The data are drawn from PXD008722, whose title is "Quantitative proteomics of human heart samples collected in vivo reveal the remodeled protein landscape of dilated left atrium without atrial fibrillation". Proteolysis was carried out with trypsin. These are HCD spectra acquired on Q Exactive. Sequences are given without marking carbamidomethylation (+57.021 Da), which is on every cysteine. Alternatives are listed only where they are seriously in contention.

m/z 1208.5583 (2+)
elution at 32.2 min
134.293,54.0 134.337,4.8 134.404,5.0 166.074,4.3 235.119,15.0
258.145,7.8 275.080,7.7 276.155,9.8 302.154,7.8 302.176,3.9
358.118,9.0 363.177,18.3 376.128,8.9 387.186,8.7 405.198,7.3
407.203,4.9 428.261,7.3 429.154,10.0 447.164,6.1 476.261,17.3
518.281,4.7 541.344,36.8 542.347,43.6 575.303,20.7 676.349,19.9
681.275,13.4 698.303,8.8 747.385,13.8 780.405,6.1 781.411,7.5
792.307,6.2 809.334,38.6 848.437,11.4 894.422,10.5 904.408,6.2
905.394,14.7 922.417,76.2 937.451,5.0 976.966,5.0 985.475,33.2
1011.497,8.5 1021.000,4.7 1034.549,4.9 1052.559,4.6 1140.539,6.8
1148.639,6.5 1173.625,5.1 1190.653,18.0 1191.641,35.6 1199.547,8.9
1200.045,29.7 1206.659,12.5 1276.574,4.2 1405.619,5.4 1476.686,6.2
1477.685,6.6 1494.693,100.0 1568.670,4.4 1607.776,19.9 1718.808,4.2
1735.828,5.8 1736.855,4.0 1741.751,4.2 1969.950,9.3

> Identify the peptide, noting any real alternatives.
CNTAPHQIPQEEYTATGLEEK
Confidence: 99%
Next best: none

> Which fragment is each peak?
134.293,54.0[unassigned] 134.337,4.8[unassigned] 134.404,5.0[unassigned] 166.074,4.3[unassigned] 235.119,15.0[internal PH]
258.145,7.8[y2-H2O] 275.080,7.7[b2] 276.155,9.8[y2] 302.154,7.8[unassigned] 302.176,3.9[unassigned]
358.118,9.0[b3-H2O] 363.177,18.3[internal PHQ] 376.128,8.9[b3] 387.186,8.7[y3-H2O] 405.198,7.3[y3]
407.203,4.9[internal TAPH] 428.261,7.3[unassigned] 429.154,10.0[b4-H2O] 447.164,6.1[b4] 476.261,17.3[internal PHQI]
518.281,4.7[y4] 541.344,36.8[unassigned] 542.347,43.6[unassigned] 575.303,20.7[y5] 676.349,19.9[y6]
681.275,13.4[b6] 698.303,8.8[unassigned] 747.385,13.8[y7] 780.405,6.1[unassigned] 781.411,7.5[unassigned]
792.307,6.2[b7-NH3] 809.334,38.6[b7] 848.437,11.4[y8] 894.422,10.5[a8] 904.408,6.2[b8-H2O]
905.394,14.7[b8-NH3] 922.417,76.2[b8] 937.451,5.0[unassigned] 976.966,5.0[y17-NH3²⁺] 985.475,33.2[y17²⁺]
1011.497,8.5[y9] 1021.000,4.7[y18²⁺] 1034.549,4.9[unassigned] 1052.559,4.6[unassigned] 1140.539,6.8[y10]
1148.639,6.5[unassigned] 1173.625,5.1[unassigned] 1190.653,18.0[unassigned] 1191.641,35.6[unassigned] 1199.547,8.9[prec-H2O²⁺]
1200.045,29.7[prec-NH3²⁺] 1206.659,12.5[unassigned] 1276.574,4.2[b11] 1405.619,5.4[b12] 1476.686,6.2[y13-H2O]
1477.685,6.6[y13-H2O isotope] 1494.693,100.0[y13] 1568.670,4.4[b13] 1607.776,19.9[y14] 1718.808,4.2[y15-NH3]
1735.828,5.8[y15] 1736.855,4.0[unassigned] 1741.751,4.2[unassigned] 1969.950,9.3[y17]